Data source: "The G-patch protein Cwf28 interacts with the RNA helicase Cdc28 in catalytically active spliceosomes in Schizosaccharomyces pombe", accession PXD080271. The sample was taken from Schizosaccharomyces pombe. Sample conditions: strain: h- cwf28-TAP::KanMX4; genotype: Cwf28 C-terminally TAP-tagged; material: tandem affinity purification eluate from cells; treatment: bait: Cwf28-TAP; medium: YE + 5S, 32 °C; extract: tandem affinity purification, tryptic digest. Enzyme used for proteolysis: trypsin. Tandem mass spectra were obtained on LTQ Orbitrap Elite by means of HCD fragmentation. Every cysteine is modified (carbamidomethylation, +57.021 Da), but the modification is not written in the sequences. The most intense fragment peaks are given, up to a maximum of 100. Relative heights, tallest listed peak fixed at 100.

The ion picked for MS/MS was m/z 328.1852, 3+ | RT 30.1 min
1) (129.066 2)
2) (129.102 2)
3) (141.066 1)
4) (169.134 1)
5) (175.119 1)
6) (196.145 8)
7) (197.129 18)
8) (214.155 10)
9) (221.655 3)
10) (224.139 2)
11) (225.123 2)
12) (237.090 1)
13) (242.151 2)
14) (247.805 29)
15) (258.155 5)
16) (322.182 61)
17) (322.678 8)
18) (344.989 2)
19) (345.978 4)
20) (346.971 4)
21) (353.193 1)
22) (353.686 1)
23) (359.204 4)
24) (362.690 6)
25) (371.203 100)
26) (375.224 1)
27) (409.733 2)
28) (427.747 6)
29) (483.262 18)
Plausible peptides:
* QLPERPSR | almost certain, 99%
PTMs: none; Formula: C41H71N15O13; Cleavages seen: 6 of 7; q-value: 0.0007; Precursor neutral mass: 981.534 Da; Order taken from the database: P6-S7
Identified fragments: 175.119 (y1) | 214.155 (a2) | 224.139 (b2-H2O) | 225.123 (b2-NH3) | 242.151 (b2) | 247.805 (y6+++) | 258.155 (y4++) | 322.182 (prec-H2O+++) | 322.678 (y5++) | 359.204 (y3) | 362.690 (y6-NH3++) | 371.203 (y6++) | 427.747 (y7++)